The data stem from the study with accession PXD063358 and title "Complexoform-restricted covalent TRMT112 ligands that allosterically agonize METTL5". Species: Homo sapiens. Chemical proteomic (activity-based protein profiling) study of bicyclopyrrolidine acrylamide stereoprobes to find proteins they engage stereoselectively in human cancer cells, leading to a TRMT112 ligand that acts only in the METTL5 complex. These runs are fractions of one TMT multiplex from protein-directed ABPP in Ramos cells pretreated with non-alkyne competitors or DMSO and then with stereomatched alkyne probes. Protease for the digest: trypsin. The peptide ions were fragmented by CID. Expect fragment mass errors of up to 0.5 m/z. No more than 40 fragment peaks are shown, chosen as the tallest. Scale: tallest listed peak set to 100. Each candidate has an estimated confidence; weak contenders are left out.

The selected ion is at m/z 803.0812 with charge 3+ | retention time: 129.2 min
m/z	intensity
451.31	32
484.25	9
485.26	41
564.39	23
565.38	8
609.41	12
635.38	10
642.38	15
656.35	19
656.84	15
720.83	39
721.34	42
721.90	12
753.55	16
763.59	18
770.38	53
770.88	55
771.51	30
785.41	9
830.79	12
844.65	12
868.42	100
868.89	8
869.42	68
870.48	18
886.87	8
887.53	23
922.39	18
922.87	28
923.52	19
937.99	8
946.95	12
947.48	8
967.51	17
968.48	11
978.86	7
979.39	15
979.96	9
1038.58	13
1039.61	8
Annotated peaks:
- y8^2 or b5^2, 484.25
- y5, 642.38
- b9^2, 656.35
- y13^2 or b10^2, 720.83
- b11^2, 770.88
- y7, 868.42
- y8 or b5, 967.51
- b6, 1038.58
- b6 13C, 1039.61
Proposed peptide: [+304.2071]-YLC[+57.0215]LLASDAEVPEPC[+57.0215]LPR - 90%
Mods: a TMTpro tag on the N-terminus, carbamidomethylation on C3 and carbamidomethylation on C15 | Mass error: -1.3 ppm | Explained intensity: 31% | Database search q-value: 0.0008 | Species: Homo sapiens | Observed mass: 2406.222 Da